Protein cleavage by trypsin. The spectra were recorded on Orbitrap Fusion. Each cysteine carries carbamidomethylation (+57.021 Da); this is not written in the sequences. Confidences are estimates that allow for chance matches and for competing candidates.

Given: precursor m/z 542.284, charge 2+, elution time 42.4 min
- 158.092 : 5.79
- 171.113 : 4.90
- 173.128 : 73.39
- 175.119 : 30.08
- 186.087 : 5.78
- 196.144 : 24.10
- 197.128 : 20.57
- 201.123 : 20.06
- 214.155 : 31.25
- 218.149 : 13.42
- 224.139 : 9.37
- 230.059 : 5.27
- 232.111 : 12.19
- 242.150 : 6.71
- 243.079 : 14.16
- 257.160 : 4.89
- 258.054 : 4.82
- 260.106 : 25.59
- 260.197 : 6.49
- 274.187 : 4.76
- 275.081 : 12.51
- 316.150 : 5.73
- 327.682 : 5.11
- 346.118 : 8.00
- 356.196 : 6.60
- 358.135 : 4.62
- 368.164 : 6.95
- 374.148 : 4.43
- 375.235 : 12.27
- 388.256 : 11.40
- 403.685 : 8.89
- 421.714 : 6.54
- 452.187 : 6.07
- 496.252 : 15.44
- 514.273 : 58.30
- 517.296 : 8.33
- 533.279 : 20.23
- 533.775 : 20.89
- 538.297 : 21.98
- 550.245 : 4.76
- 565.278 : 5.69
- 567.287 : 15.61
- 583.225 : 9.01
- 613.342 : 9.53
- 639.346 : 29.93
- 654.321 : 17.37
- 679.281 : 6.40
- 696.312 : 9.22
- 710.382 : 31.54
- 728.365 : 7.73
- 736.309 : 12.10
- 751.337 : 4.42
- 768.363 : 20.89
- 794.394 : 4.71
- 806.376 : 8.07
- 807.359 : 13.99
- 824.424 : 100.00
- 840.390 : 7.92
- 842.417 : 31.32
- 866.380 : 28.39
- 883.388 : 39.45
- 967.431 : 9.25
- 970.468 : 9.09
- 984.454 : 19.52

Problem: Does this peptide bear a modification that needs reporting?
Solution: No, none to report.

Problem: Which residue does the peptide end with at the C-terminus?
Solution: Lysine (K).

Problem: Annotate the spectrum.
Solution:
a2 214.155
b2-H2O 224.139
b2 242.150
y2 260.197
y6²⁺ 327.682
y7²⁺ 356.196
b7-H2O²⁺ 368.164
y4 388.256
b8-H2O²⁺ 403.685
y8²⁺ 421.714
y5 517.296
precursor-H2O²⁺ 533.279
precursor-NH3²⁺ 533.775
b5-NH3 550.245
b6-NH3 679.281
b6 696.312
b7-NH3 736.309
y8 842.417

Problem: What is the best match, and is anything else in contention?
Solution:
1. QIMGHEGALK [very likely]
2. IGGQDVPGGAGR [long shot]
Further peaks fit a co-eluting peptide: VCNATYTVR/2 at m/z 542.27, with y1 175.119, b2 260.106, y2 274.187, b3 374.148, y3 375.235, y4 538.297, y5 639.346, y6 710.382, y7 824.424, y8 984.454